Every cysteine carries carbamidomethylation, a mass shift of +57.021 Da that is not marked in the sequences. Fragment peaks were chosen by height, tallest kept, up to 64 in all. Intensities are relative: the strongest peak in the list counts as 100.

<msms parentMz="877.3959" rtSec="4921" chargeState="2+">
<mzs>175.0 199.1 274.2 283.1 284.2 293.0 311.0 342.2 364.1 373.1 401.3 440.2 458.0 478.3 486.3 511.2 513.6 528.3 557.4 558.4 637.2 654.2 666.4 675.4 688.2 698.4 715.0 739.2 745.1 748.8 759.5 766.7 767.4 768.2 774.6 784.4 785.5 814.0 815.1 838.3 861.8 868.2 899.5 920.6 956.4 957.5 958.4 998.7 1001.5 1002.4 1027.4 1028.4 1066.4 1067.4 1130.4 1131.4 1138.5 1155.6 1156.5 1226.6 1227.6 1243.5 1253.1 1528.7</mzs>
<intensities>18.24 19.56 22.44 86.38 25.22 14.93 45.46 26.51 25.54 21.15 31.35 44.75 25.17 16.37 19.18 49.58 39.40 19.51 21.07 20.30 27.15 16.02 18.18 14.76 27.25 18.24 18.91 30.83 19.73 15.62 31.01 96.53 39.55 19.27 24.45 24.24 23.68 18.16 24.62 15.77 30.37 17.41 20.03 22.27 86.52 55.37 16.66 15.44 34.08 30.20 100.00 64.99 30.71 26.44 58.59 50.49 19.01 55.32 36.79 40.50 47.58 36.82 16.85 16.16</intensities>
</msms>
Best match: FYEAIEYVNM[+15.9949]EMAK [90%]; FYEAIEYVNMEM[+15.9949]AK [10%]
The peaks do not settle the modification site.
Molecular formula: C79H116N16O25S2
Precursor error: +1.9 ppm
Intensity explained: 25%
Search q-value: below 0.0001
Protein's organism: Filifactor alocis
Observed mass: 1752.777 Da
Order not fixed by the main ion series: F1-Y2, N9-M10, E11-K14
Peak labels, taking the likeliest candidate:
| m/z | ion |
|---|---|
| 478.3 | y(4) |
| 739.2 | y(6) |
| 838.3 | y(7) |
| 1001.5 | y(8) |
| 1130.4 | y(9) |
| 1243.5 | y(10) |
| 311.0 | b(2) |
| 440.2 | b(3) |
| 511.2 | b(4) |
| 293.0 | b(2)-H2O |
| 283.1 | a(2) |
| 868.2 | precursor-H2O²⁺ |
| 1131.4 | y(9) 13C |

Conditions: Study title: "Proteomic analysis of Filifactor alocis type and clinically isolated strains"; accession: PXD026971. The origin of the sample is Filifactor alocis. The sample: material: cells; medium: fastidious anaerobe agar; time: 3 days; extract: tryptic digest (PreOmics iST). Digestion protease: trypsin. Which instrument and fragmentation? Orbitrap Fusion and HCD. MS2 resolution: low (0.5 m/z tolerance).